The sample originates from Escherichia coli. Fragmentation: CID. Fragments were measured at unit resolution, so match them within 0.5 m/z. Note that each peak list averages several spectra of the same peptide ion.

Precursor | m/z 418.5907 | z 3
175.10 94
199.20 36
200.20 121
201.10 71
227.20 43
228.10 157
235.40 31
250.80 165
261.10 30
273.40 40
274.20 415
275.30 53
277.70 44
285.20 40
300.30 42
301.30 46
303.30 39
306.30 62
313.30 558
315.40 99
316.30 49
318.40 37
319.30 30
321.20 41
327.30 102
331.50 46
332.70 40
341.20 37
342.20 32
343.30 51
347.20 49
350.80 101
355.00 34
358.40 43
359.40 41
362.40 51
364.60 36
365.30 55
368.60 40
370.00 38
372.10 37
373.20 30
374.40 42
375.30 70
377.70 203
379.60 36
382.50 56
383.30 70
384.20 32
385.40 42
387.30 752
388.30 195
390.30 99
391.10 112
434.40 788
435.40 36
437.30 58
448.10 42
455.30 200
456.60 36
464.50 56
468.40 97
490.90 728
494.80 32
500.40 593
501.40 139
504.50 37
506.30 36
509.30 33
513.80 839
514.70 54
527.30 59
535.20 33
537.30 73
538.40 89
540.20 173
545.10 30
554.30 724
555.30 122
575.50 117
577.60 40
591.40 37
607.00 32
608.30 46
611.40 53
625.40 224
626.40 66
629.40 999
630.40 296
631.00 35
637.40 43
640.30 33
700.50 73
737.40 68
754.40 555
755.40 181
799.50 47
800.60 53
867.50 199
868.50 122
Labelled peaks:
| m/z | ion |
|---|---|
| 175.10 | y1 +R |
| 274.20 | y2 +V |
| 387.30 | y3 +I |
| 500.40 | y4 +L |
| 250.80 | y4^2 |
| 629.40 | y5 +E |
| 315.40 | y5^2 |
| 700.50 | y6 +A |
| 350.80 | y6^2 |
| 799.50 | y7 +V |
| 513.80 | y9^2 +VQ |
| 228.10 | b2 +NL |
| 327.30 | b3 +V |
| 455.30 | b4 +Q |
| 554.30 | b5 +V |
| 625.40 | b6 +A |
| 313.30 | b6^2 |
| 754.40 | b7 +E |
| 377.70 | b7^2 |
| 867.50 | b8 +L |
| 434.40 | b8^2 |
| 490.90 | b9^2 +I |
| 540.20 | b10^2 +V |
| 437.30 | b4-18 |
| 200.20 | a2 |
| 388.30 | y3 iso1 |
| 501.40 | y4 iso1 |
| 555.30 | b5 iso1 |
| 626.40 | b6 iso1 |
| 630.40 | y5 iso1 |
| 755.40 | b7 iso1 |
| 868.50 | b8 iso1 |
Call: NLVQVAELIVR (high)
Elemental formula: C56H100N16O16; Matched intensity: 76%; From protein: L-aspartate oxidase (nadB, P10902); Location: 492-502